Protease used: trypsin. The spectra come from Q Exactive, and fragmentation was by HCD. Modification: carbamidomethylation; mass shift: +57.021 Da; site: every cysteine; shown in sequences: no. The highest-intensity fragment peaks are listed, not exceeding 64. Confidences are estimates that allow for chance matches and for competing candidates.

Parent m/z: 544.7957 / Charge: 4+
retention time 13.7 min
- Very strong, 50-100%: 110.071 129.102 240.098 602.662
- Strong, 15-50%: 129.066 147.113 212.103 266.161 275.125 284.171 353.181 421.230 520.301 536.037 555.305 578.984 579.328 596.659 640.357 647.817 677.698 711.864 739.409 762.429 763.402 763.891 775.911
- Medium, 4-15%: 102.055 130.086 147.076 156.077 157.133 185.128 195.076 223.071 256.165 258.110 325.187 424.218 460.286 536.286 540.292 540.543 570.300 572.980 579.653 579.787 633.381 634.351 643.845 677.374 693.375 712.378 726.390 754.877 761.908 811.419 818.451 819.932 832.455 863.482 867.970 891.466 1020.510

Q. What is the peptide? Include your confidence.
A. EQLAALKKHHEEEIVHHK
Match confidence: 99%
Other contenders: none

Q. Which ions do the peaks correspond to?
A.
102.055,a(1)+
110.071,immonium H
129.102,y(1)-H2O+
130.086,y(1)-NH3+
147.113,y(1)+
157.133,internal-LA-CO
185.128,internal-LA
240.098,b(2)-H2O+
256.165,internal-LAA
258.110,b(2)+
266.161,y(2)-H2O+
275.125,internal-HH
284.171,y(2)+
353.181,b(3)-H2O+
421.230,y(3)+
424.218,b(4)-H2O+
520.301,y(4)+
540.292,prec-H2O++++
540.543,prec-NH3++++
555.305,y(13)+++
578.984,y(14)+++
602.662,y(15)+++
633.381,y(5)+
634.351,b(11)-H2O++
640.357,y(16)+++
647.817,y(10)++
711.864,y(11)++
762.429,y(6)+
775.911,y(12)++
819.932,b(14)-H2O++
832.455,y(13)++
867.970,y(14)++
891.466,y(7)+
1020.510,y(8)+

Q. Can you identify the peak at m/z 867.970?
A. That's y(14)++ at m/z 867.970, in other words the last 14 residues (ALKKHHEEEIVHHK), charge 2+.